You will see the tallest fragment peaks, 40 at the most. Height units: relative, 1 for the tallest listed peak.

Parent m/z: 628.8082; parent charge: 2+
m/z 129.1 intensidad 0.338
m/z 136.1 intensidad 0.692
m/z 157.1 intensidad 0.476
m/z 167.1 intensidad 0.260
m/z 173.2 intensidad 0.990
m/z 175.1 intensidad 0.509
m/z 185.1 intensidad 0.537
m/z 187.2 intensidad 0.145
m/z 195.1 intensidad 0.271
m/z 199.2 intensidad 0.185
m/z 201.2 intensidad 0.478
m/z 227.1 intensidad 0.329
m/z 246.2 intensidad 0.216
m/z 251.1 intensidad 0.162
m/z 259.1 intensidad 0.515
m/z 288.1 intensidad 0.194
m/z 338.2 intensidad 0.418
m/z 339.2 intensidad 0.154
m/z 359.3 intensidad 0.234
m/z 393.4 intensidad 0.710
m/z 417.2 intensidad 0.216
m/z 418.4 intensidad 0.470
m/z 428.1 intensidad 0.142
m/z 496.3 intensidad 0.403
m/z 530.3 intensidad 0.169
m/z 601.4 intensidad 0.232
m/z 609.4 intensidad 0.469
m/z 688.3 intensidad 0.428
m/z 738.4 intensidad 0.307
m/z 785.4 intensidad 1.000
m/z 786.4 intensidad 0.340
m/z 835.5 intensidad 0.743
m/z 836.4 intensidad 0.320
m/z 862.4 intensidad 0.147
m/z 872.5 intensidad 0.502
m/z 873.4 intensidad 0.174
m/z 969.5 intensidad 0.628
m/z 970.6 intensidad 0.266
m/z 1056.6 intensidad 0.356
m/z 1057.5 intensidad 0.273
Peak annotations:
  175.1 y1 +R
  246.2 y2 +A
  359.3 y3 +I
  496.3 y4 +H
  609.4 y5 +L
  738.4 y6 +E
  835.5 y7 +P
  418.4 y7^2
  259.1 b2 +[-17.0265]-QM[+15.9949]
  157.1 y1-H2O
  136.1 Y immonium
  836.4 y7 isotope
Proposed sequence: [-17.0265]-QM[+15.9949]YPELHIAR
ID confidence: 0.99
Modifications: ammonia loss on the N-terminus and oxidation on M2 | Calculated mass: 1255.6019 Da | Precursor error: -0.1 ppm | Bond coverage: 8 of 9 | From protein: Amyloid beta precursor like protein 1 (Aplp1, Q03157) | Species: Mus musculus | Precursor neutral mass: 1255.602 Da

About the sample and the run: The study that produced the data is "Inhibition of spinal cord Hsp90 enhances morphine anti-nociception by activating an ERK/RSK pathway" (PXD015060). Species of origin: Mus musculus. The sample: material: spinal cord lysate; extract: SDS-PAGE gel slice, in-gel trypsin digest. The spectra were recorded on Orbitrap Fusion Lumos. Fragment masses are of low resolution, good to about 0.5 m/z.